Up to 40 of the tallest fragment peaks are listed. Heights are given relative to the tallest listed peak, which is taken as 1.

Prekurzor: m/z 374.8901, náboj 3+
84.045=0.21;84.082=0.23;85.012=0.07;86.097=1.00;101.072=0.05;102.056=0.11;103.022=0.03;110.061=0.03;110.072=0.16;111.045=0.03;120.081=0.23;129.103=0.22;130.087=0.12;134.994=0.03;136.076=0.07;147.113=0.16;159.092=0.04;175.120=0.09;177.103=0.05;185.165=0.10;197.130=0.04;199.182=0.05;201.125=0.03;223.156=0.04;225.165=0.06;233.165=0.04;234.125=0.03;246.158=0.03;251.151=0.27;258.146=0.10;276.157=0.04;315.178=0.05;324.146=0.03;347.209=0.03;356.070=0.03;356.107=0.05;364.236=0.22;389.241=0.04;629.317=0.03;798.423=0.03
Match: LHILQELEK (0.99)
Modified residues: none | Formula: C51H87N13O15 | Mass error: +3.6 ppm | Cleavages seen: 5 of 8 | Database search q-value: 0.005 | Taxon: Kuenenia stuttgartiensis | Measured neutral mass: 1121.648 Da
Identified fragments: 84.05 (immonium E-H2O), 84.08 (immonium K-NH3), 86.10 (immonium L/I), 101.07 (immonium Q), 102.06 (immonium E), 110.07 (immonium H), 129.10 (y1-H2O), 130.09 (y1-NH3), 147.11 (y1), 223.16 (a2), 251.15 (b2), 258.15 (y2-H2O), 276.16 (y2), 364.24 (b3), 389.24 (y3), 629.32 (y5-NH3)

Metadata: Organisms in this study: Candidatus Kuenenia stuttgartensis and Candidatus Brocadia sapporoensis. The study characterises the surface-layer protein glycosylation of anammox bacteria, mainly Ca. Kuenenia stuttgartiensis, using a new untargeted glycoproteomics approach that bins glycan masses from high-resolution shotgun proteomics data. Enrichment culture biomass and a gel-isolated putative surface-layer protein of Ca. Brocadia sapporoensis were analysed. Sample conditions: material: enrichment culture biomass. Digest: trypsin. Peptides were fragmented with HCD and the spectra were recorded on Q Exactive.